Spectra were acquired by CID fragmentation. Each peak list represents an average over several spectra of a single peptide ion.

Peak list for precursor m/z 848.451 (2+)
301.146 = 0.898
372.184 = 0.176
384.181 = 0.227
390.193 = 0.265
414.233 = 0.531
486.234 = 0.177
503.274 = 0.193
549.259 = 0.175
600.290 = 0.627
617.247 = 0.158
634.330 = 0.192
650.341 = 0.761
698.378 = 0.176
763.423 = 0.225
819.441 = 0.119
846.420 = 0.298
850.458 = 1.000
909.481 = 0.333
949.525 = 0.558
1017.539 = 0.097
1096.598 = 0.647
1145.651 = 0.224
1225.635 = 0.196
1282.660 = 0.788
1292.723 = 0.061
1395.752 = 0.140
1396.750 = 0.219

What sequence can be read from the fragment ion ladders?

For precursor m/z 848.451 and charge 2+: neutral mass 1694.887 Da.

The y ladder begins at 19.018 (water plus a proton) and is read from the C-terminus:
y 390.193: +371.175 = a gap, left open
y 503.274: +113.081 = L/I
y 650.341: +147.067 = F
y 763.423: +113.082 = L/I
y 850.458: +87.035 = S
y 949.525: +99.067 = V
y 1096.598: +147.073 = F
y 1225.635: +129.037 = E
y 1282.660: +57.025 = G
y 1395.752: +113.092 = L/I
What remains between the final y ion and the whole peptide (MH+)? 300.14 = a gap, left open

The b ladder begins at 1.007 (a proton) and is read from the N-terminus:
b 301.146: +300.139 = a gap, perhaps H + Y, or N + W
b 414.233: +113.087 = L/I
b 600.290: +186.057 = a gap, perhaps A + D, or E + G
b 846.420: +246.130 = a gap, perhaps F + V

Result: {300.139}LGEFVSLFL{371.175}, incomplete where a mass is shown. I and L are not distinguished.

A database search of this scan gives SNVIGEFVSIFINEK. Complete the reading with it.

300.139 = SNV (calculated 300.143)
371.175 = NEK (calculated 371.180)
The peptide's calculated mass is 1694.888 Da.

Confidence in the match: secure, 99%
Annotation: 850.458: y7+ | 301.146: b3+ | 1282.660: y11+ | 650.341: y5+ | 1096.598: y9+ | 600.290: b6+ | 949.525: y8+ | 414.233: b4+ | 846.420: b8+ | 390.193: y3+ | 763.423: y6+ | 1396.750: y12+ 13C | 1225.635: y10+ | 503.274: y4+ | 698.378: y12++ | 372.184: y3-H2O+ | 1395.752: y12+